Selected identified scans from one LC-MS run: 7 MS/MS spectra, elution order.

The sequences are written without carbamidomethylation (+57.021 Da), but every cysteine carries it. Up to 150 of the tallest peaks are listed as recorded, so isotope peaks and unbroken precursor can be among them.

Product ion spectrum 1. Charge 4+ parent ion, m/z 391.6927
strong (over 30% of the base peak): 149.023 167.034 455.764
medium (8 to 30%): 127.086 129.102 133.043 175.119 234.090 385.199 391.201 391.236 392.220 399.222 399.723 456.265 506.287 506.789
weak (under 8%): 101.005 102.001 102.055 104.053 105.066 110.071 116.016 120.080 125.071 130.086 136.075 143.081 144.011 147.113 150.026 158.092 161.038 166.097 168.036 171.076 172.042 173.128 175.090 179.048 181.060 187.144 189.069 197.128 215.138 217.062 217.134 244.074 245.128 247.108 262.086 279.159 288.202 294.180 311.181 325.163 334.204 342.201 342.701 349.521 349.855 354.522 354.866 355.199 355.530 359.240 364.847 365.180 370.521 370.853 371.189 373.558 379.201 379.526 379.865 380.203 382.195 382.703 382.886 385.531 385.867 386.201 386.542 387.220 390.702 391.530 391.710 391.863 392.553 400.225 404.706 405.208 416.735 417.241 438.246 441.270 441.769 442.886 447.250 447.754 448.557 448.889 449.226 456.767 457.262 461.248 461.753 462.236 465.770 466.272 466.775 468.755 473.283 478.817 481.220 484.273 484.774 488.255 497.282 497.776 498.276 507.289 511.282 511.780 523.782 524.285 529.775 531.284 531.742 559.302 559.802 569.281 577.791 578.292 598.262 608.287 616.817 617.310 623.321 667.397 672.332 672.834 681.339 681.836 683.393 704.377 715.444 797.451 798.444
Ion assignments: E immonium at 102.055, M immonium at 104.053, y1-H2O at 129.102, y1-NH3 at 130.086, y1 at 147.113, a2 at 175.090, y7+++ at 311.181, y8+++ at 349.521, y8+++ 13C at 349.855, y6++ at 416.735, y7-H2O++ at 457.262, y3 at 462.236, y7++ at 466.272, y7++ 13C at 466.775, y8++ at 523.782, y8++ 13C at 524.285, y9++ at 559.302, y9++ 13C at 559.802, y10++ at 616.817, y11-H2O++ at 672.332, y11-H2O++ 13C at 672.834, y11++ at 681.339, y11++ 13C at 681.836, y5 at 704.377
Putative peptide: AMEDADVKNKWEK [very likely]
Explained intensity: 10%; Neutral mass: 1562.742 Da; Residues the ladder does not order: A1-M2, N9-K10, W11-E12

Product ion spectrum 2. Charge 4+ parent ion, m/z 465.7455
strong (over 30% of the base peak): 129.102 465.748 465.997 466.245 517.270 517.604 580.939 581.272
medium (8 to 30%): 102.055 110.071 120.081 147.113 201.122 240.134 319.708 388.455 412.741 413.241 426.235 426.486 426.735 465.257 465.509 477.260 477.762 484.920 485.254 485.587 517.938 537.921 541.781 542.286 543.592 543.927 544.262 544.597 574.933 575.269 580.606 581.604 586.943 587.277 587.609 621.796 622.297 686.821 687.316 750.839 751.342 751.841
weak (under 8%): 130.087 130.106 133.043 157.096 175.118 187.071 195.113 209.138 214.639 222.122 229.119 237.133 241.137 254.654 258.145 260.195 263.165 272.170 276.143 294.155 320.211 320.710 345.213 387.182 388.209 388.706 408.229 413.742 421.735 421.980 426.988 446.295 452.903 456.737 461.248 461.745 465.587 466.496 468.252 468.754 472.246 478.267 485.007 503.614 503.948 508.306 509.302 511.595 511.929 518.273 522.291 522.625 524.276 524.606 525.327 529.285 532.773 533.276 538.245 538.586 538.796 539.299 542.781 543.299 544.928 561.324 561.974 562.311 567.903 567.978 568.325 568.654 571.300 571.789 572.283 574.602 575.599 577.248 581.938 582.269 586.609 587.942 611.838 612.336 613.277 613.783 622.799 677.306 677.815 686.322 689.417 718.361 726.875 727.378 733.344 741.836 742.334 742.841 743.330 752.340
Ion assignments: F immonium at 120.081, y1 at 175.118, y3++ at 214.639, b7+++ at 240.134, y2 at 272.170, b4 at 408.229, precursor-H2O++++ at 461.248, precursor++++ at 465.748, precursor++++ 13C at 465.997, precursor++++ 13C2 at 466.245, precursor++++ 13C3 at 466.496, y14+++ at 484.920, y14+++ 13C at 485.254, y14+++ 13C2 at 485.587, y15+++ at 517.270, y15+++ 13C at 517.604, y15+++ 13C2 at 517.938, y15+++ 13C3 at 518.273, y4 at 543.299, y11++ at 571.789, y14-NH3++ at 718.361, y14++ at 726.875, y14++ 13C at 727.378
Putative peptide: [-17.0265]-QAKPPGRPFGGPSGDRPR [very likely]
Explained intensity: 30%; Neutral mass: 1858.953 Da; Residues the ladder does not order: Q1-K3, P5-R7, P8-G14
Apparently also in the isolation window: GVHVDKFEEKKDSVLK (4+, m/z 465.26): y1 at 147.113, b2 at 157.096, y2 at 260.195, b3 at 294.155, y4 at 446.295, y5 at 561.324, y6 at 689.417

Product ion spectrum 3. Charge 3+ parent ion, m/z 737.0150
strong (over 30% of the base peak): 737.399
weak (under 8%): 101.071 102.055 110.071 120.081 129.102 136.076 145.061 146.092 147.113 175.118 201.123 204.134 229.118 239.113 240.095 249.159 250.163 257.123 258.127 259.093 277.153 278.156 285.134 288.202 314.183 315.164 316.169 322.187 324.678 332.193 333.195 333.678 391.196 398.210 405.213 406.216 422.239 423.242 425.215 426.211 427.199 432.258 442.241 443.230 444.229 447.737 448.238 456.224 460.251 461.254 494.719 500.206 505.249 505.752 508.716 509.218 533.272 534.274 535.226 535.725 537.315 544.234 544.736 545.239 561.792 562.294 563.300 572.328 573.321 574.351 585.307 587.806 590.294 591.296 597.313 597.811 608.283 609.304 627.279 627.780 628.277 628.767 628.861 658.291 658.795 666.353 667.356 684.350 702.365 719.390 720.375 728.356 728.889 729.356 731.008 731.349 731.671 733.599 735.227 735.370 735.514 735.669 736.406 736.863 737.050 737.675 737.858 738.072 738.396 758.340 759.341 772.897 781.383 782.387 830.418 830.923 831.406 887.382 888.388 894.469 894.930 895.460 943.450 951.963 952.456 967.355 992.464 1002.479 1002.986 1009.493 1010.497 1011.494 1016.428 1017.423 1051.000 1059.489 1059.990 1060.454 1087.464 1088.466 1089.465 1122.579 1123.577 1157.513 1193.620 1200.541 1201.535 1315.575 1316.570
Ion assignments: Q immonium at 101.071, E immonium at 102.055, F immonium at 120.081, b2 at 145.061, y1 at 175.118, y2 at 322.187, y5-H2O++ at 324.678, y5++ at 333.678, y6++ at 391.196, y7++ at 447.737, y7++ 13C at 448.238, b9-NH3++ at 500.206, y8++ at 505.249, y8++ 13C at 505.752, b9++ at 508.716, b9++ 13C at 509.218, b10-H2O++ at 535.226, b10-H2O++ 13C at 535.725, y4 at 537.315, b10++ at 544.234, b10++ 13C at 544.736, b10++ 13C2 at 545.239, y9++ at 561.792, y9++ 13C at 562.294, y10++ at 597.313, y10++ 13C at 597.811, b12++ at 658.291, b12++ 13C at 658.795, y5 at 666.353, y5 13C at 667.356, precursor-H2O+++ at 731.008, precursor-NH3+++ at 731.349, b7 at 758.340, b7 13C at 759.341, y6 at 781.383, y6 13C at 782.387, b8 at 887.382, b8 13C at 888.388, y7 at 894.469, y8-NH3 at 992.464, y8 at 1009.493, y8 13C at 1010.497, y8 13C2 at 1011.494, b9 at 1016.428, b9 13C at 1017.423, b10 at 1087.464, b10 13C at 1088.466, b10 13C2 at 1089.465, y9 at 1122.579, y9 13C at 1123.577, y10 at 1193.620, b11 at 1200.541, b11 13C at 1201.535, b12 at 1315.575, b12 13C at 1316.570
Putative peptide: SGEERAQEEAIDIDESKFR [near certain]
Explained intensity: 16%; Neutral mass: 2208.023 Da; Residues the ladder does not order: S1-G2, E3-Q7, S16-K17

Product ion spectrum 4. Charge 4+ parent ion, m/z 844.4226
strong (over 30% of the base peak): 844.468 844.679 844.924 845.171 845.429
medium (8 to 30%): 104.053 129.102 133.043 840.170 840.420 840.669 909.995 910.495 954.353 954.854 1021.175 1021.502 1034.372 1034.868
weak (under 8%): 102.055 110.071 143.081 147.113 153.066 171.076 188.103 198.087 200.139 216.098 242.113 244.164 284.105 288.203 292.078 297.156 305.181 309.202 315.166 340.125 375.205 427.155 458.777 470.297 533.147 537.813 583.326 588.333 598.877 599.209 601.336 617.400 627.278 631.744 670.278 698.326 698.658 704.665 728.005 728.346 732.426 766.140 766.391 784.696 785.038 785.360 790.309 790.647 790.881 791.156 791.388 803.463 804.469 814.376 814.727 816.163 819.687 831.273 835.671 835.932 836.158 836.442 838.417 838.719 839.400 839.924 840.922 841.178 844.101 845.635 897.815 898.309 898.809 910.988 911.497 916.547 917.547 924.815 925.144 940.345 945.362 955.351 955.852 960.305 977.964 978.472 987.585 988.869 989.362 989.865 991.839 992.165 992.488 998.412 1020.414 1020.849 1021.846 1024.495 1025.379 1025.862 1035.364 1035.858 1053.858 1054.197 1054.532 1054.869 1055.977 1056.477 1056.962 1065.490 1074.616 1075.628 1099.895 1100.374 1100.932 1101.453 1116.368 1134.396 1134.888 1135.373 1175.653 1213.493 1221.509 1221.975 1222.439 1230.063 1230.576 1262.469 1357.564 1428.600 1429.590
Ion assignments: E immonium at 102.055, H immonium at 110.071, y1-H2O at 129.102, y1 at 147.113, a2 at 188.103, b2-H2O at 198.087, y2-H2O at 200.139, b2 at 216.098, b3-H2O at 297.156, y3 at 305.181, y6++ at 309.202, b3 at 315.166, int(SDH) at 340.125, int(SSDH) at 427.155, y9++ at 458.777, y11++ at 537.813, y12++ at 588.333, y6 at 617.400, b13-H2O++ at 670.278, y7 at 732.426, y32++++ at 790.647, y8 at 803.463, y8 13C at 804.469, precursor-H2O++++ at 839.924, precursor-NH3++++ at 840.170, precursor-NH3++++ 13C at 840.420, precursor-NH3++++ 13C2 at 840.669, precursor-NH3++++ 13C3 at 840.922, y19++ at 909.995, y19++ 13C at 910.495, y9 at 916.547, y9 13C at 917.547, b19++ at 977.964, b19++ 13C at 978.472, y10 at 987.585, y30+++ at 991.839, y30+++ 13C at 992.165, b9 at 998.412, y31+++ at 1020.849, y31+++ 13C at 1021.175, y31+++ 13C2 at 1021.502, y32+++ at 1053.858, y32+++ 13C at 1054.197, y32+++ 13C2 at 1054.532, y32+++ 13C3 at 1054.869, b21-H2O++ at 1055.977, b21-H2O++ 13C at 1056.477, y11 at 1074.616, y11 13C at 1075.628, y12 at 1175.653, b11 at 1213.493, b25++ at 1230.063, b13 at 1357.564, b14 at 1428.600
Putative peptide: NTVSSDHQENTGSAKPSTISSATSAIADKAISAK [near certain]
Explained intensity: 28%; Neutral mass: 3373.661 Da; Residues the ladder does not order: N1-T2, S5-E9, N10-T11, G12-S13, P16-I19, S20-A22, K29-I31, S32-A33

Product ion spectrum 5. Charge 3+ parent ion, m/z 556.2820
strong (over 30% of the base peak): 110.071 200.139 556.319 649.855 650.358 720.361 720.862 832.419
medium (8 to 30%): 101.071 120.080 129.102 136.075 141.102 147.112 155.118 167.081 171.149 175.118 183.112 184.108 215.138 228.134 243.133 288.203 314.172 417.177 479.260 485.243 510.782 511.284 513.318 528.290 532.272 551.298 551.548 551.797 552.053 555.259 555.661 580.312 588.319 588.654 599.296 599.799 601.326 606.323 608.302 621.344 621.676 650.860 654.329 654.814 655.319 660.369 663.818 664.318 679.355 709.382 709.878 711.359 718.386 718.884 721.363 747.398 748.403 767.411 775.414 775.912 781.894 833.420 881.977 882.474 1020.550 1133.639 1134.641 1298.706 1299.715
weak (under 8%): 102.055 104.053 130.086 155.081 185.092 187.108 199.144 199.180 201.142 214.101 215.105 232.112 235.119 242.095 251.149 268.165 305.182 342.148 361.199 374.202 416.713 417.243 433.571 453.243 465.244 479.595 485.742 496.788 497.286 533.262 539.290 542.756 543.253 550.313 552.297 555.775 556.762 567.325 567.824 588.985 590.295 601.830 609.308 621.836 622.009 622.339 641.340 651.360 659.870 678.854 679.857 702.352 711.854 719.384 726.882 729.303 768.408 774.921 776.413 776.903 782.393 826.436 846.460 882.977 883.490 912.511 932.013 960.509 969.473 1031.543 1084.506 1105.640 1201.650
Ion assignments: E immonium at 102.055, H immonium at 110.071, F immonium at 120.080, y1-H2O at 129.102, y1-NH3 at 130.086, y1 at 147.112, int(GP) at 155.081, a2 at 200.139, a2 13C at 201.142, int(LE-CO) at 215.138, b2 at 228.134, int(HP) at 235.119, int(LE) at 243.133, y3 at 305.182, y8++ at 416.713, y9++ at 485.243, y9++ 13C at 485.742, y5-NH3 at 532.272, y10++ at 542.756, y10++ 13C at 543.253, y11-H2O++ at 590.295, y11++ at 599.296, y11++ 13C at 599.799, y6 at 606.323, b11++ at 608.302, y12-H2O++ at 654.814, y12-H2O++ 13C at 655.319, y12++ at 663.818, y12++ 13C at 664.318, y13-H2O++ at 711.359, y13-H2O++ 13C at 711.854, y13++ at 720.361, y13++ 13C at 720.862, y13++ 13C2 at 721.363, y14++ at 776.903, y8 at 832.419, y8 13C at 833.420, y9 at 969.473, y10 at 1084.506
Putative peptide: NILEIDHPEGPFGTK [very likely]
Explained intensity: 38%; Neutral mass: 1665.824 Da; Residues the ladder does not order: P8-E9, G10-P11, G13-T14

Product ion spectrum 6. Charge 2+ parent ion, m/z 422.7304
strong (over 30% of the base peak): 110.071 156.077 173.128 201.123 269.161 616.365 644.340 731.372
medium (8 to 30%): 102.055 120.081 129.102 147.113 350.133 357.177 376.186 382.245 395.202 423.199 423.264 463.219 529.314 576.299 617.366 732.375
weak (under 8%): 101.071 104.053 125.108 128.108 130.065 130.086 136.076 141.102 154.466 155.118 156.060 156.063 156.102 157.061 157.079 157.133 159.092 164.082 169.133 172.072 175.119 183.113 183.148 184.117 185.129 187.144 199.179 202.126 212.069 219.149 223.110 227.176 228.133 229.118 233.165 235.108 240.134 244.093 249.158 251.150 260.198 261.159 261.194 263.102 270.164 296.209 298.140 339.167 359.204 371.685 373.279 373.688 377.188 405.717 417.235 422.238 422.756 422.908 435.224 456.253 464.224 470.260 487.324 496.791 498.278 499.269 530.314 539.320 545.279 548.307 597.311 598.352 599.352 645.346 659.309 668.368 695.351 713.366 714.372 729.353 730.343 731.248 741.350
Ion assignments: H immonium at 110.071, F immonium at 120.081, y1 at 156.077, y1 13C at 157.079, a2 at 173.128, b2-H2O at 183.113, b2-H2O 13C at 184.117, int(LL-CO) at 199.179, b2 at 201.123, b2 13C at 202.126, int(LL) at 227.176, int(FL-CO) at 233.165, int(DF-CO) at 235.108, y2-H2O at 251.150, int(FL) at 261.159, int(DF) at 263.102, y2 at 269.161, y2 13C at 270.164, b3-H2O at 298.140, int(SDF) at 350.133, int(DFL) at 376.186, int(DFL) 13C at 377.188, y3 at 382.245, a4 at 435.224, b4 at 463.219, b4 13C at 464.224, y4 at 529.314, y4 13C at 530.314, a5 at 548.307, b5 at 576.299, y5 at 644.340, y5 13C at 645.346, y6-H2O at 713.366, y6-H2O 13C at 714.372, y6 at 731.372, y6 13C at 732.375
Putative peptide: LSDFLLH [near certain]
Explained intensity: 66%; Neutral mass: 843.446 Da; Residues the ladder does not order: none

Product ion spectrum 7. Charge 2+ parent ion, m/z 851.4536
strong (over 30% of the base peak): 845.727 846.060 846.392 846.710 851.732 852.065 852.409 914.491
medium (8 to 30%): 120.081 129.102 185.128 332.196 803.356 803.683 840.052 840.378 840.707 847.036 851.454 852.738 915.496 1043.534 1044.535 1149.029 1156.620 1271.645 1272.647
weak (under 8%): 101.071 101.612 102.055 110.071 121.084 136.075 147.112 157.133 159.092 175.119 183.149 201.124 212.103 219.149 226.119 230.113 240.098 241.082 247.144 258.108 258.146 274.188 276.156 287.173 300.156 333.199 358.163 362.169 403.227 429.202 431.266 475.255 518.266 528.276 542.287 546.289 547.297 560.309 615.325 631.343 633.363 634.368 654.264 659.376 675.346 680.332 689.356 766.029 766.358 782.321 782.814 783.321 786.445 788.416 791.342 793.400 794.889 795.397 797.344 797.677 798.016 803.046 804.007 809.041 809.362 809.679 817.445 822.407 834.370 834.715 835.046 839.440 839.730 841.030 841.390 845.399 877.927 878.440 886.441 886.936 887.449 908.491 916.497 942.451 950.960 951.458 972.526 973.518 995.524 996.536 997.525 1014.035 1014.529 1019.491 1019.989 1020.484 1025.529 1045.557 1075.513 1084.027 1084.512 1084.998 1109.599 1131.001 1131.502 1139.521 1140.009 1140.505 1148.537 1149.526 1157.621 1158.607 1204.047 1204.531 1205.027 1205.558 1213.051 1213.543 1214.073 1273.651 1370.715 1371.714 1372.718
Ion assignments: E immonium at 102.055, F immonium at 120.081, F immonium 13C at 121.084, a2 at 157.133, y1 at 175.119, b2 at 185.128, y2 at 274.188, b3 at 332.196, b3 13C at 333.199, int(DLE) at 358.163, int(FVD) at 362.169, y3 at 403.227, b4 at 431.266, int(LFVD) at 475.255, b5-H2O at 528.276, b5 at 546.289, b5 13C at 547.297, y5 at 631.343, b6 at 659.376, b7 at 788.416, y7 at 817.445, precursor++ at 851.454, y8 at 914.491, y8 13C at 915.496, y8 13C2 at 916.497, y9-H2O at 1025.529, y9 at 1043.534, y9 13C at 1044.535, y10 at 1156.620, y10 13C at 1157.621, y11 at 1271.645, y11 13C at 1272.647, y11 13C2 at 1273.651, y12 at 1370.715, y12 13C at 1371.714, y12 13C2 at 1372.718
Putative peptide: ALFVDLEPSVIDEVR [near certain]
Explained intensity: 28%; Neutral mass: 1700.893 Da; Residues the ladder does not order: A1-L2, S9-V10, I11-D12

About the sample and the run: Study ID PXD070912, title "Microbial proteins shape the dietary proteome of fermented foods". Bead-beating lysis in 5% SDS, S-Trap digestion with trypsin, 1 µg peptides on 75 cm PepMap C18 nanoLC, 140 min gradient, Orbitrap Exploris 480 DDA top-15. Experimental condition: material: tempeh; extract: SDS lysate, S-Trap tryptic peptides. Digest: trypsin. Peptides were fragmented with HCD and the spectra were recorded on Orbitrap Exploris 480.